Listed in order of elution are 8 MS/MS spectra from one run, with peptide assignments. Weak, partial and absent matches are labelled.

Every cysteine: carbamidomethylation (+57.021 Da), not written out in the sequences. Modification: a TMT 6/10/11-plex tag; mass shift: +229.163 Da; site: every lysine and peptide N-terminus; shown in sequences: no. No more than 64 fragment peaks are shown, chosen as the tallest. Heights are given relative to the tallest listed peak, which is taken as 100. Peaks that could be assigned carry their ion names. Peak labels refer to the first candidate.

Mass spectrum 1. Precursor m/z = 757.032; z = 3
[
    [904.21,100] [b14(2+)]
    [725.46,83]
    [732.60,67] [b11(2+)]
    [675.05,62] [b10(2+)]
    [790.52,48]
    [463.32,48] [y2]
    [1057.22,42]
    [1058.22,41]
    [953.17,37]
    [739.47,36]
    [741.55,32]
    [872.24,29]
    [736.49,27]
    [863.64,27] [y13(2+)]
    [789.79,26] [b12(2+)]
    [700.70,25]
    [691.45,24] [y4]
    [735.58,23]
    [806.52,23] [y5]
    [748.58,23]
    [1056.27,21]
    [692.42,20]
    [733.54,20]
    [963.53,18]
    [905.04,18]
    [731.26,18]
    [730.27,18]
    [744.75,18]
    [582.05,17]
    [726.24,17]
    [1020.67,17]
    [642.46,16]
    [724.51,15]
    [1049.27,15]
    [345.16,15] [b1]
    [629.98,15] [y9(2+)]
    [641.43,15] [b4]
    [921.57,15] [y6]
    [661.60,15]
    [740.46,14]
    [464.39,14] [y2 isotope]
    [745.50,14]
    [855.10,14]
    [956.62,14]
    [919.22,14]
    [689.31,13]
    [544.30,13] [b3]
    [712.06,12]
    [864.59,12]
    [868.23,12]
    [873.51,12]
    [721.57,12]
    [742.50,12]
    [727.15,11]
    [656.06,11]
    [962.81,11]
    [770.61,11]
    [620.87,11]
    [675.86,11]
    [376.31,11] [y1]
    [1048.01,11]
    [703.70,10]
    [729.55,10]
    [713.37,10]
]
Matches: {"DAQPQLEEADDDLDSK with a sodium ion in place of a proton (+21.982 Da) (unlocalised)": "fairly high"}

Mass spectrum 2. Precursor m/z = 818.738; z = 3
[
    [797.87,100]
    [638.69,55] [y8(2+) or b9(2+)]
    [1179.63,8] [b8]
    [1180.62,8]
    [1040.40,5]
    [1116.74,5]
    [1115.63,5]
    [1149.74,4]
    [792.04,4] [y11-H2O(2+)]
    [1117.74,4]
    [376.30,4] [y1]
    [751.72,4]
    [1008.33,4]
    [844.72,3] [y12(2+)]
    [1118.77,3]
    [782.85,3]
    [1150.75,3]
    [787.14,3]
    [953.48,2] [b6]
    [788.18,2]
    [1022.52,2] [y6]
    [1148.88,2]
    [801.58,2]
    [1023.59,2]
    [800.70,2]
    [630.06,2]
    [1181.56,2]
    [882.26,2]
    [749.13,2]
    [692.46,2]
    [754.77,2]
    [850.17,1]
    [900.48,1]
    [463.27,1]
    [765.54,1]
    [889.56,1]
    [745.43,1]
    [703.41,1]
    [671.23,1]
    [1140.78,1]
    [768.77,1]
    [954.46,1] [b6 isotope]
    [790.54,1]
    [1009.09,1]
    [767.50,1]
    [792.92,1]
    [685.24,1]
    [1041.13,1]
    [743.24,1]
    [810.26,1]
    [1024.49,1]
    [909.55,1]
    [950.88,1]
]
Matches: {"NFM(ox)ESVPEPRPSEW(diox)DK": "medium"}

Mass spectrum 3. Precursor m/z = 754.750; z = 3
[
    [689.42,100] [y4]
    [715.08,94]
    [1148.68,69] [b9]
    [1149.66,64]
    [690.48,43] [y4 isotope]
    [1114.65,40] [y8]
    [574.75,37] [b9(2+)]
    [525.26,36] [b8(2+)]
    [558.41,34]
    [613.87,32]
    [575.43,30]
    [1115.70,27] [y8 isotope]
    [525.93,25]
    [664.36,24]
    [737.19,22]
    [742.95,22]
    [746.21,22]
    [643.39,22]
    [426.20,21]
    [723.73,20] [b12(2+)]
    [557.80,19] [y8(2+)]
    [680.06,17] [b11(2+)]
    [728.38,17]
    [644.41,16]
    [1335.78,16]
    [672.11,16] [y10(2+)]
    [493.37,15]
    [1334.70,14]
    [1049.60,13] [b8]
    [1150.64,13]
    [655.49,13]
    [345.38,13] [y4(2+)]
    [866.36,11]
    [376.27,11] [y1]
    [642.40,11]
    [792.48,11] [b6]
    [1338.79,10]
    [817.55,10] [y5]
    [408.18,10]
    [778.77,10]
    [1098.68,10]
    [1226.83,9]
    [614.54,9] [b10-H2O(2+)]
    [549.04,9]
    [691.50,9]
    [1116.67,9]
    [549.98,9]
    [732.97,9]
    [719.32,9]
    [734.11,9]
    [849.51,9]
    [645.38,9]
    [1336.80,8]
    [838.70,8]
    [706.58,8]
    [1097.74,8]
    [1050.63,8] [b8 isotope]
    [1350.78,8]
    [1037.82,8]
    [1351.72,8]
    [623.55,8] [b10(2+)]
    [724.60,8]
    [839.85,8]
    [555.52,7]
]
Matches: {"YVSGGVQEVPLSQPESK": "fairly high"}
Mods: only the fixed ones
Molecular formula: C95[13C]8H166N22[15N]2O32

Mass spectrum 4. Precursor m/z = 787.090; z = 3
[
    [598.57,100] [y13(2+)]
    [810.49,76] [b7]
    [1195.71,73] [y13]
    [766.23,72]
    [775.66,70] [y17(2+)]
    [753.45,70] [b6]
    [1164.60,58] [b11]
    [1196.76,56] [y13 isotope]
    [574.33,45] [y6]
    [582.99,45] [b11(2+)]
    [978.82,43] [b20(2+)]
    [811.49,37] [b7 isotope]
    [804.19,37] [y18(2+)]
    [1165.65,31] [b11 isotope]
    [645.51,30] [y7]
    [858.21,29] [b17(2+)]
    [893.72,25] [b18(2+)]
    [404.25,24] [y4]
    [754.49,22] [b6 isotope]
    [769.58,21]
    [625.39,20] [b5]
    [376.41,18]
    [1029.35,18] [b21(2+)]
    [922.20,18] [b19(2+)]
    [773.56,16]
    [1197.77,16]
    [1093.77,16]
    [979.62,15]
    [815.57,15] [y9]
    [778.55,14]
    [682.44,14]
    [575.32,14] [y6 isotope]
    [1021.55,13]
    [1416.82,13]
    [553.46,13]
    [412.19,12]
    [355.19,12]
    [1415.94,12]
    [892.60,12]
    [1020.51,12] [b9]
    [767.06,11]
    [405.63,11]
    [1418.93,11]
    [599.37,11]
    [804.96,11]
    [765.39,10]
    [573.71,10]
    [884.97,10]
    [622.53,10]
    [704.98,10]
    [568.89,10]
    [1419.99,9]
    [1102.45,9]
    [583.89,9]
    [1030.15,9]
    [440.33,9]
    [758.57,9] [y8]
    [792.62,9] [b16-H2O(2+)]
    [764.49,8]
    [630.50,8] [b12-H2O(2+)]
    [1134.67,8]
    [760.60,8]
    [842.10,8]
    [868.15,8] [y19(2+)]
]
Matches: {"GPP(ox)GAQGPP(ox)GSP(ox)GPLGIAGLTGAR": "very low"}

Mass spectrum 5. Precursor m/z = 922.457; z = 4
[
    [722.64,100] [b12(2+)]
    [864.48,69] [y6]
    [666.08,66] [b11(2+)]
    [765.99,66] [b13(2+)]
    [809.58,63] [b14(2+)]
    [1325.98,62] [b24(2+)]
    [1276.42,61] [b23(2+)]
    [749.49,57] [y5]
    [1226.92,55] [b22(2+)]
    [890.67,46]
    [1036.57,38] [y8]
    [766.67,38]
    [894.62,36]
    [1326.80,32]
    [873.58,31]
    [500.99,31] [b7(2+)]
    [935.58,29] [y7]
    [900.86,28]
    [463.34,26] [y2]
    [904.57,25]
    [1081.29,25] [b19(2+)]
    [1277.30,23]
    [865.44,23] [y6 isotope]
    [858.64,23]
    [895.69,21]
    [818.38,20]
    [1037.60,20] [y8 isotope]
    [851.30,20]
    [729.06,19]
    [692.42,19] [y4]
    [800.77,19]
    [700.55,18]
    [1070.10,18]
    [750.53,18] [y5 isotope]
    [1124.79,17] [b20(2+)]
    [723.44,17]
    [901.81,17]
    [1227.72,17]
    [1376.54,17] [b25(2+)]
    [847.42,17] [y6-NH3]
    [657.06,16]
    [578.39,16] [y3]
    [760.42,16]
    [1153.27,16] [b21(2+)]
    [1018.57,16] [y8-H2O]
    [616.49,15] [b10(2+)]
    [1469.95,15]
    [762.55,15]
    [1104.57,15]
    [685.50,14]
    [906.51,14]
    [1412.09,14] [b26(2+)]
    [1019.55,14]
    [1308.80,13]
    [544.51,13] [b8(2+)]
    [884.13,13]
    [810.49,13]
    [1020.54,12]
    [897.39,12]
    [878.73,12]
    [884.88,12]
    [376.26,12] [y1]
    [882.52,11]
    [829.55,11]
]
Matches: {"RGSDELLSGSVLSSPNSNMSGM(ox)VVTAN(deam)GNDSK with an M+1 precursor": "fairly high"}
Mods: oxidation on M22 and deamidation on N27
Molecular formula: C144[13C]8H255N41[15N]2O58S2

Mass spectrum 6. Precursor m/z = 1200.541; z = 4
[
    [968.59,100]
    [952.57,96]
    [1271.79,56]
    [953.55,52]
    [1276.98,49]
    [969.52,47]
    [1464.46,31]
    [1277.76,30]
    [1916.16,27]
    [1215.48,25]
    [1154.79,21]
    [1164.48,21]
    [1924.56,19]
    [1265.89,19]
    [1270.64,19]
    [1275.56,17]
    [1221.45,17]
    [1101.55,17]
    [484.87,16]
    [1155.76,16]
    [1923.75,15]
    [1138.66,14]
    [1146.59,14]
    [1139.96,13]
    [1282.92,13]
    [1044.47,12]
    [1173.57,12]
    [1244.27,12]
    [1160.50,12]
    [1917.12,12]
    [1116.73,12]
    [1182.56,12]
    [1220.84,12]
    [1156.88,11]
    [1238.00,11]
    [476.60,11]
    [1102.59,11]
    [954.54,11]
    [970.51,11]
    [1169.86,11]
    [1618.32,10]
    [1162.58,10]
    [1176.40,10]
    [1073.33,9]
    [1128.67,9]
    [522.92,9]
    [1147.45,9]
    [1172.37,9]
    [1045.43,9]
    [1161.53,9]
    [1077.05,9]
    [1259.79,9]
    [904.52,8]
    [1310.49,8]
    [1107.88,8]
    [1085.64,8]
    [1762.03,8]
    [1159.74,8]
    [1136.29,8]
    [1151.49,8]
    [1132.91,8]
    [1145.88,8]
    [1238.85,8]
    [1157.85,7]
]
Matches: none found

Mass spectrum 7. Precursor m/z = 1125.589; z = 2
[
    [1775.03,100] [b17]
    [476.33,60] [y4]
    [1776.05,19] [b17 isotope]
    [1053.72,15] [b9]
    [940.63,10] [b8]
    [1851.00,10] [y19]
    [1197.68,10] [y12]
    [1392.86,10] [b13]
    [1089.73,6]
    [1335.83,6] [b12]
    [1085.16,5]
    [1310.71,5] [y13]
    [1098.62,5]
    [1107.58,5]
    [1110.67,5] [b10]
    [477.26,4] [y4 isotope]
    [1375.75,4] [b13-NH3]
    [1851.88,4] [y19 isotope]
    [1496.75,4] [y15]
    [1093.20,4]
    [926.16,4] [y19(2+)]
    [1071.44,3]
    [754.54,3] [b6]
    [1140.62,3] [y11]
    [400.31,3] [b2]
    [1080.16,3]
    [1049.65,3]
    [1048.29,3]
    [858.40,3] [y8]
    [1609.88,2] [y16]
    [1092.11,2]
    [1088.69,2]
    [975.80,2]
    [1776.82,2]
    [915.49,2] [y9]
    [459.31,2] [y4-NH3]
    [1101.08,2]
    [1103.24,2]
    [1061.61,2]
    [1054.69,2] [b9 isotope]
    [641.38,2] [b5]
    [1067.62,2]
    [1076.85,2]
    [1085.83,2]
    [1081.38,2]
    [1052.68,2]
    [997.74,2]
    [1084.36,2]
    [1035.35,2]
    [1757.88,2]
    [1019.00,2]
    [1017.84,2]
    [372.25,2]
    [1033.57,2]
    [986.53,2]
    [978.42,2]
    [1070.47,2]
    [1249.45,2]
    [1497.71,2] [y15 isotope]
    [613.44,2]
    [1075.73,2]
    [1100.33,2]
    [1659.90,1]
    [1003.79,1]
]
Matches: {"GLP(ox)GALGEIGPQGPP(ox)GDPGFR": "medium"}

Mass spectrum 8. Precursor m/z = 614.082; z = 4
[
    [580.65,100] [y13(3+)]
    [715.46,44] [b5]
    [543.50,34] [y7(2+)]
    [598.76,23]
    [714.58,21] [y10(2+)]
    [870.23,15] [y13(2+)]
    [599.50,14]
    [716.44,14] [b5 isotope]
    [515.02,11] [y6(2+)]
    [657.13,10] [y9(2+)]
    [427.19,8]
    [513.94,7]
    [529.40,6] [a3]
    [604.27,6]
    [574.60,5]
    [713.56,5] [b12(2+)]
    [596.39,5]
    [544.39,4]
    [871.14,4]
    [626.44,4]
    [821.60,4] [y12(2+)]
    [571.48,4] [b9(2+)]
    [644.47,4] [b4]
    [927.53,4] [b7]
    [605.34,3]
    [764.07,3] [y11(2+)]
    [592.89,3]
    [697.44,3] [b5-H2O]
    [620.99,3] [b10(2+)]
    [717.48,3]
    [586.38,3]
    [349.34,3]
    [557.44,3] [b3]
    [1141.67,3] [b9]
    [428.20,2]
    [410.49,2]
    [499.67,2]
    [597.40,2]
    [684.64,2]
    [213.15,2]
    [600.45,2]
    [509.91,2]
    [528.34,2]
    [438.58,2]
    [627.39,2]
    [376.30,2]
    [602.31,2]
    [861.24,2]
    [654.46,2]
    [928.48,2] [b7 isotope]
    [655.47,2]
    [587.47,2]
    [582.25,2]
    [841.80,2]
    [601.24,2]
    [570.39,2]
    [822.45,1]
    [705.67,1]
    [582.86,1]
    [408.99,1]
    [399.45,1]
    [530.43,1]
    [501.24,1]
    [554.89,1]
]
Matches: {"VDISAPDVDVQGPDW(kyn)HLK": "fairly high"}
Mods: oxidation to kynurenine on W15
Molecular formula: C104[13C]8H175N25[15N]2O34

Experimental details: The sample derives from Mus musculus. The proteins had been digested by trypsin. Acquisition details: instrument Orbitrap Fusion Lumos, fragmentation CID. Fragment tolerance: 0.5 m/z.